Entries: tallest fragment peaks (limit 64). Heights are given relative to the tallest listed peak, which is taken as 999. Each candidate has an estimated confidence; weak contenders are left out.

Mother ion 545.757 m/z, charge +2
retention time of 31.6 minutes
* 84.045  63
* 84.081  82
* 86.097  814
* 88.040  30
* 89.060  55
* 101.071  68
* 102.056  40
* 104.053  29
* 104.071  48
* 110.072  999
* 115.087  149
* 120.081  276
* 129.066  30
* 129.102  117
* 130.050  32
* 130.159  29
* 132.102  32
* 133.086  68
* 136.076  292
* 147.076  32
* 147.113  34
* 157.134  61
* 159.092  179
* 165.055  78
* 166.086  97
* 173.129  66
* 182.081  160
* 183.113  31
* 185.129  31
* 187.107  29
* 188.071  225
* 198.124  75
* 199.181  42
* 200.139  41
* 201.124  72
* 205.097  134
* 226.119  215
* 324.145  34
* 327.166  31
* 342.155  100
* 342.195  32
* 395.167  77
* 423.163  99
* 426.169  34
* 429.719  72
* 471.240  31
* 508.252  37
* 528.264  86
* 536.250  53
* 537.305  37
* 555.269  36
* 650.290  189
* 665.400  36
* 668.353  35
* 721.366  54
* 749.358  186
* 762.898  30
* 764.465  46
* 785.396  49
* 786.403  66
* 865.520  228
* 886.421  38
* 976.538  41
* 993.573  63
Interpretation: (-17.03)-QSSHLNVHW
Assignment confidence: secure, 99%
Runners-up: n/a
Molecular formula: C49H67N15O14 | Theoretical neutral mass: 1089.4992 Da | Bonds covered: 5 of 8 | From protein: Zinc finger protein 671 (ZNF671, Q8TAW3) | Protein positions: 436-444 | Neutral mass: 1089.499 Da | Order not shown by the fragments: Q1-H4
Peak assignments: 110.072 imm(H), 86.097 imm(L/I), 650.290 b6, 749.358 b7, 159.092 imm(W), 205.097 y1, 342.155 y2, 423.163 b4, 395.167 a4, 101.071 imm(Q), 84.045 a1, 721.366 a7, 536.250 b5, 886.421 b8, 508.252 a5, 555.269 y4, 668.353 y5, 324.145 y2-H2O

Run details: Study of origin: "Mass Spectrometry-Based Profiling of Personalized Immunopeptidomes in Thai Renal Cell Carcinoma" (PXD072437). This sample is of Homo sapiens origin. Immunopeptidomes of renal cell carcinoma tumours from 13 patients were profiled to find tumour-specific HLA class I ligands and neoantigens. Patient exome sequencing gave personalised protein databases. Peptides were identified by database search and de novo sequencing, and each tumour's peptides were fractionated and run as a fraction series. Sample details: material: kidney tumour tissue; clinical group: renal cell carcinoma; extract: HLA class I immunopeptides (W6/32 immunoprecipitation); fraction: 3. The analysis was done without digesting the sample with a protease. Measured on Q Exactive HF.